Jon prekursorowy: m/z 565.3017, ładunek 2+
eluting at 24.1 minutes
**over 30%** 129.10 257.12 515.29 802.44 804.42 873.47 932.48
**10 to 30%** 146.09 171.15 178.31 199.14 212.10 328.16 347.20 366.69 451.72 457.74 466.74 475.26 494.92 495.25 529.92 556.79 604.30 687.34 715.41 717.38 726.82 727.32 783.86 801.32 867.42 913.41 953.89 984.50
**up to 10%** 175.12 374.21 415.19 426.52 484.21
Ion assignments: 175.12 [y1], 515.29 [y5], 715.41 [y7], 802.44 [y8], 873.47 [y9], 257.12 [b2], 328.16 [b3], 415.19 [b4], 984.50 [y10-NH3], 484.21 [b5-H2O], 556.79 [p-NH3²⁺]
Ranking:
#1 [Carbamidomethyl]-AQASSIPVGSR | 0.75
#2 anything else | 0.25

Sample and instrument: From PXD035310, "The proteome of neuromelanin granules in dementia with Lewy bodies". The material is from Homo sapiens. The proteins were cleaved with trypsin. The peptide ions were fragmented by HCD; the mass spectrometer was Orbitrap Fusion Lumos.